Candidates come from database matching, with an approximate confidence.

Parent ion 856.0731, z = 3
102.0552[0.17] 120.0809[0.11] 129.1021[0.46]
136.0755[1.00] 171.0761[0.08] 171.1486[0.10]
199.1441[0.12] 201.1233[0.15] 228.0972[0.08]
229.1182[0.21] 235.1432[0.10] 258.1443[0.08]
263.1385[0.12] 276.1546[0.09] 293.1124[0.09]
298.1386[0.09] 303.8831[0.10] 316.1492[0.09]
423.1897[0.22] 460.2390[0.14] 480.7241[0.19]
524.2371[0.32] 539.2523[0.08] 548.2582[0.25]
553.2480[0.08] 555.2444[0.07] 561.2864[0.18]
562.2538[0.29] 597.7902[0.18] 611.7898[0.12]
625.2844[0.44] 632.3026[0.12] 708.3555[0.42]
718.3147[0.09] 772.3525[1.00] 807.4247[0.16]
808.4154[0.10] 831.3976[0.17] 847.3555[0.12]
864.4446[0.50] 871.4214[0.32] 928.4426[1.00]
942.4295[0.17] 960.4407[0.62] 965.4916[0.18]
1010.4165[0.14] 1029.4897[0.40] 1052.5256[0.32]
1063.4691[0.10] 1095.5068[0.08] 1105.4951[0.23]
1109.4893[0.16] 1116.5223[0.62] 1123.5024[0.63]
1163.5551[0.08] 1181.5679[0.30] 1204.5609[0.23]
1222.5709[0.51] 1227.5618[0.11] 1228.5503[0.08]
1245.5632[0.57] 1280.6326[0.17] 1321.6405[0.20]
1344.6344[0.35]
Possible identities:
1. IKW(diox)GDAGAEYVVESTGVFTTM(ox)EK: 85%
2. other: 15%
PTMs: dioxidation on W3 and oxidation on M21
Chemical formula: C113H172N26O40S
Precursor error: +1.2 ppm
Explained intensity: 89%
From protein: Glyceraldehyde-3-phosphate dehydrogenase (GAPDH, P04406)
Location: 85-107
Protein's organism: Homo sapiens
Stretches of unproven order: I1-D5, A6-A8, E22-K23
Fragment assignments:
* 102.06 = E immonium
* 120.08 = F immonium
* 129.10 = y1-H2O
* 136.08 = Y immonium
* 171.15 = VV-CO internal
* 199.14 = VV internal
* 201.12 = VE-CO internal
* 229.12 = VE internal
* 235.14 = YV-CO internal
* 258.14 = y2-H2O
* 263.14 = YV internal
* 276.15 = y2
* 293.11 = EY internal
* 298.14 = VES-H2O internal
* 316.15 = VES internal
* 423.19 = y3
* 460.24 = y4-CH4SO
* 480.72 = b9^2+
* 524.24 = y4
* 553.25 = b10-H2O^2+
* 561.29 = y5-CH4SO
* 562.25 = b10^2+
* 611.79 = b11^2+
* 625.28 = y5
* 632.30 = b5
* 708.36 = y6-CH4SO
* 772.35 = y6
* 807.42 = y7-CH4SO
* 831.40 = b8
* 864.44 = y8-CH4SO
* 871.42 = y7
* 928.44 = y8
* 942.43 = b9-H2O
* 960.44 = b9
* 965.49 = y9-CH4SO
* 1029.49 = y9
* 1052.53 = y10-CH4SO
* 1095.51 = a10
* 1105.50 = b10-H2O
* 1116.52 = y10
* 1123.50 = b10
* 1181.57 = y11-CH4SO
* 1204.56 = b11-H2O
* 1222.57 = b11
* 1227.56 = y11-H2O
* 1245.56 = y11
* 1280.63 = y12-CH4SO
* 1321.64 = b12
* 1344.63 = y12

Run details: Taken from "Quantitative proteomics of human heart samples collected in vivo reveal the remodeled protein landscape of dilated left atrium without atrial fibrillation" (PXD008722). Species of origin: Homo sapiens. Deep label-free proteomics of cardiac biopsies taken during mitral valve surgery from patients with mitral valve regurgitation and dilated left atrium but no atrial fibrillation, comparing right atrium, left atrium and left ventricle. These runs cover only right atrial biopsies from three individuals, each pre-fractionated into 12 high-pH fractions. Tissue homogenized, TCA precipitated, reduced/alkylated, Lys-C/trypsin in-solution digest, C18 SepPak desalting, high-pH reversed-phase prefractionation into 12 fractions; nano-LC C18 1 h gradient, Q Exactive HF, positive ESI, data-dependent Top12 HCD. Conditions of this sample: material: right atrium biopsy; clinical group: mitral valve regurgitation; fraction: 12. Proteins were digested with trypsin. The fragmentation method was HCD.